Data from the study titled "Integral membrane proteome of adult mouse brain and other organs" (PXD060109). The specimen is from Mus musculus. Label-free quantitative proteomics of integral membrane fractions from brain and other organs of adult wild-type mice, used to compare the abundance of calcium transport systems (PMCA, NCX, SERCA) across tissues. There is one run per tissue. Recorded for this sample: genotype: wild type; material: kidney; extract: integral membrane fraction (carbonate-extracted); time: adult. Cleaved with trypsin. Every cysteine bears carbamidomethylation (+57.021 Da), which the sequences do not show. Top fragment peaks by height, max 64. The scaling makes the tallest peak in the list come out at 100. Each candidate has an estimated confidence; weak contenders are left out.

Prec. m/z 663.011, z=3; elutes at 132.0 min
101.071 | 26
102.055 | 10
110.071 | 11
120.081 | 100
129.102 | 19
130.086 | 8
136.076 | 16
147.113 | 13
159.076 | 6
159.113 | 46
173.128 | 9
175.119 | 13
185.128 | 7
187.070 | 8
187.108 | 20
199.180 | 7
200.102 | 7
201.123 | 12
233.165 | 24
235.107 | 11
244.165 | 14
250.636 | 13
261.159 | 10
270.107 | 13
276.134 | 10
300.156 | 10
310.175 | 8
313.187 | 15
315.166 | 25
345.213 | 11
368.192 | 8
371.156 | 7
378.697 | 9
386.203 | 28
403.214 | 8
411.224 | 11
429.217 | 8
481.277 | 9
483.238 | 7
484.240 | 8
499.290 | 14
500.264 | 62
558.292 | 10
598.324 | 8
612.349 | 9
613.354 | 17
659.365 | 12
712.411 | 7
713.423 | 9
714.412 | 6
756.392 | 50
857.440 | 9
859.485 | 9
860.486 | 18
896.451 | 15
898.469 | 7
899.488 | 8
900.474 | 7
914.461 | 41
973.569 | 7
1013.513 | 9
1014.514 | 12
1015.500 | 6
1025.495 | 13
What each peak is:
| m/z | ion |
|---|---|
| 147.11 | y1 |
| 310.18 | y2 |
| 411.22 | y3 |
| 558.29 | y4 |
| 756.39 | y6 |
| 378.70 | y6^2 |
| 857.44 | y7 |
| 914.46 | y8 |
| 187.11 | b2 |
| 315.17 | b3 |
| 386.20 | b4 |
| 499.29 | b5 |
| 129.10 | y1-H2O |
| 130.09 | y1-NH3 |
| 896.45 | y8-H2O |
| 1025.50 | y9-NH3 |
| 368.19 | b4-H2O |
| 481.28 | b5-H2O |
| 159.11 | a2 |
| 159.08 | GT internal |
| 185.13 | AL internal |
| 187.07 | AD internal |
| 200.10 | QA internal |
| 276.13 | FQ internal |
| 300.16 | IAD internal |
| 313.19 | QAL internal |
| 101.07 | immonium Q |
| 120.08 | immonium F |
| 136.08 | immonium Y |
Candidates:
  SVQALIADFQGTPTFTYK: 0.99
Modifications: none
Elemental formula: C92H139N21O28
Calculated monoisotopic mass: 1986.0098 Da
Explained intensity: 58%
Backbone bonds with an ion: 11 of 17
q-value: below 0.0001
From protein: Syntaxin-binding protein 2 (Stxbp2, Q64324)
Precursor neutral mass: 1986.011 Da
Order taken from the database: S1-V2, I6-Q10, P13-T14